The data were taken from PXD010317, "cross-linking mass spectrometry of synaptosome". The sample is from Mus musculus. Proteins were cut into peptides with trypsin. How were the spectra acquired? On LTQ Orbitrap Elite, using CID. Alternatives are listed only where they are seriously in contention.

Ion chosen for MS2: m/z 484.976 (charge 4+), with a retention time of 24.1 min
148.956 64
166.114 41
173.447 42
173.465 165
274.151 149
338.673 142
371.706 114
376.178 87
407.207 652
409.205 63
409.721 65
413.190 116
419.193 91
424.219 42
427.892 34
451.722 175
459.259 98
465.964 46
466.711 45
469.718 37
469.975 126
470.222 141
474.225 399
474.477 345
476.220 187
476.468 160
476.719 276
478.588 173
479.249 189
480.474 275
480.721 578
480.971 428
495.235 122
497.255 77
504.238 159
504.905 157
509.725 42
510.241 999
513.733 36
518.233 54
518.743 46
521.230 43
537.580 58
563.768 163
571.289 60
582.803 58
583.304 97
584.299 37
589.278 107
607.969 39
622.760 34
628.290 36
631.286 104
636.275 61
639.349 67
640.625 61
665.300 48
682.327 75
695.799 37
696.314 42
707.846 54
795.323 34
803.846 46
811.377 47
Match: (+43.01)-QRPQEEHSPEESERR
Confidence: favoured, 75%
Other candidates: none of these (outside chance, 25%)
Neutral mass: 1935.875 Da
Explained peaks: 407.207 b3-H2O | 480.721 precursor-NH3^4 | 480.971 precursor-NH3^4 M+1 | 480.474 precursor-H2O^4 | 451.722 y7^2 | 563.768 y9^2 | 274.151 y4^2 | 338.673 y5^2 | 495.235 y8^2 | 589.278 y14^3 | 631.286 b10^2 | 419.193 y10^3 | 376.178 y9^3 | 682.327 b5 | 518.233 b8^2 | 665.300 b5-NH3 | 811.377 b6 | 803.846 b13^2 | 509.725 b8-NH3^2 | 166.114 y2^2 | 695.799 b11^2 | 628.290 y10^2 | 622.760 b10-NH3^2 | 795.323 b13-NH3^2